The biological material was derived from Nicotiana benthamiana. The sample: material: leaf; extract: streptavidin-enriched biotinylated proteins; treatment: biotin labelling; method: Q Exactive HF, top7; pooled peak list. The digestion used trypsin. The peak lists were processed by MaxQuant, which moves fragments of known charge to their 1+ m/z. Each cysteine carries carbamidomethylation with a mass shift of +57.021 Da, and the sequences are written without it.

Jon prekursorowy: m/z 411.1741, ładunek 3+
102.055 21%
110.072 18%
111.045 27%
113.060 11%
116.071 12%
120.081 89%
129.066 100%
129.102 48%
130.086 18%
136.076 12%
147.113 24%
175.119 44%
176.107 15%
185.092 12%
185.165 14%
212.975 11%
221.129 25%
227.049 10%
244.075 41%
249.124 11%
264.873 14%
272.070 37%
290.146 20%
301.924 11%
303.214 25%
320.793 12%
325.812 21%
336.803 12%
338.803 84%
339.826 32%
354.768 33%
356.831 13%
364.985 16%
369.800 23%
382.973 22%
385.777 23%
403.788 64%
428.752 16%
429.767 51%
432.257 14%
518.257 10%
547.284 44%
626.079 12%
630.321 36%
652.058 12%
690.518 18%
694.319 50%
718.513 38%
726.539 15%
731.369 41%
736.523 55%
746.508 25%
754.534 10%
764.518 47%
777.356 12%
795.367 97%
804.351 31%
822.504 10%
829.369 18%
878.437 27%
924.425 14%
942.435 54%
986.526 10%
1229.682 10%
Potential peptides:
1) ECFTM[Oxidation]DEKR [very high, 99%]
Intensity explained: 34% | Bonds covered: 7 of 8 | Order taken from the database: E1-C2
Annotation:
m/z 102.055: a1
m/z 120.081: imm(F)
m/z 175.119: y1
m/z 272.070: b2-H2O
m/z 303.214: y2
m/z 432.257: y3
m/z 547.284: y4
m/z 630.321: y5-CH4SO
m/z 694.319: y5
m/z 731.369: y6-CH4SO
m/z 777.356: y6-H2O
m/z 795.367: y6
m/z 878.437: y7-CH4SO
m/z 924.425: y7-H2O
m/z 942.435: y7